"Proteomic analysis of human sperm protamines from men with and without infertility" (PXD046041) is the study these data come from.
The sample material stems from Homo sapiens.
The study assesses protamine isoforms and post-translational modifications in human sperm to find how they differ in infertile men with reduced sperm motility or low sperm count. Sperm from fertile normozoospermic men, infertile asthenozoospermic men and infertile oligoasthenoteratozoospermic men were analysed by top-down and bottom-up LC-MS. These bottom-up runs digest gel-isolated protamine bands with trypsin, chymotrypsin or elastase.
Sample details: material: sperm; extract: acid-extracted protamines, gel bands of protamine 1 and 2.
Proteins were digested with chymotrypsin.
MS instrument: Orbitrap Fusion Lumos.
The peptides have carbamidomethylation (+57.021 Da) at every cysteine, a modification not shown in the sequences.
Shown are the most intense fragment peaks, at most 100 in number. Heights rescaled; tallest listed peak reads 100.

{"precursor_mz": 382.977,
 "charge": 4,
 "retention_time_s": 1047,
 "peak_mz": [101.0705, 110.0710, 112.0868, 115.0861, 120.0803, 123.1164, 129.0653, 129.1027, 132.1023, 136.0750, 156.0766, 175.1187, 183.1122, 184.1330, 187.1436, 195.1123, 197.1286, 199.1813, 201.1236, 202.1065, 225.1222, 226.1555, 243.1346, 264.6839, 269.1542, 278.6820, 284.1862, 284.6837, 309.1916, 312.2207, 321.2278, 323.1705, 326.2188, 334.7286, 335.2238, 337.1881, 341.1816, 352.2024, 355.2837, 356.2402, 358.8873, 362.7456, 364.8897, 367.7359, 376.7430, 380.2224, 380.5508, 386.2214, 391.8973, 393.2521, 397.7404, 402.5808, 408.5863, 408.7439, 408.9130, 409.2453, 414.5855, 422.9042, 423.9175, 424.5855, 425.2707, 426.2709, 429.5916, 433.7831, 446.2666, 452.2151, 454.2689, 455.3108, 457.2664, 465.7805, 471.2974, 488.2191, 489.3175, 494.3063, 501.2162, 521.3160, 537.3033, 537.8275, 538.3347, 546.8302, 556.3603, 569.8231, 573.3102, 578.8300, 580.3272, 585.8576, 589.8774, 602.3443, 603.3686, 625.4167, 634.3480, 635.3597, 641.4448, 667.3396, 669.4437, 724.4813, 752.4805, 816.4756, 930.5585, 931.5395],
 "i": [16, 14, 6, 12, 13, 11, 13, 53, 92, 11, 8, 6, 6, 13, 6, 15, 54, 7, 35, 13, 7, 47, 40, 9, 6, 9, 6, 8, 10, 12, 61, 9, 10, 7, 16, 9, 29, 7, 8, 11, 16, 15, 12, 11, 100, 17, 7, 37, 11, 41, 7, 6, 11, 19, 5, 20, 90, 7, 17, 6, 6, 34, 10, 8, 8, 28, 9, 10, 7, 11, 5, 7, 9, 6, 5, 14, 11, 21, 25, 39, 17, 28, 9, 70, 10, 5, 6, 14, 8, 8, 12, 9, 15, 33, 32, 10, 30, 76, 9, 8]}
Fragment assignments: 132.1023 (y1); 356.2402 (b3); 455.3108 (b4); 556.3603 (b5); 278.6820 (b5++); 669.4437 (b6); 335.2238 (b6++); 816.4756 (b7); 408.7439 (b7++); 457.2664 (b8++); 521.3160 (b9++); 578.8300 (b10++); 386.2214 (b10+++); 423.9175 (b11+++); 243.1346 (y2-NH3); 183.1122 (b2-NH3); 326.2188 (b6-H2O++); 752.4805 (b7-CH4SO); 569.8231 (b10-H2O++); 641.4448 (a6); 341.1816 (int PKD); 454.2689 (int PKDI); 488.2191 (int M(ox)PKD); 101.0705 (immonium Q); 112.0868 (immonium R-NH3); 409.2453 (b7++ iso1)
Rank 1: AKRVTIM(ox)PKDIQL
ID confidence: 99%
Mods: oxidation on M7
Elemental formula: C67H121N19O19S
Calculated monoisotopic mass: 1527.8807 Da
Share of listed intensity explained: 35%
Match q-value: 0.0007
Residues the ladder does not order: A1-R3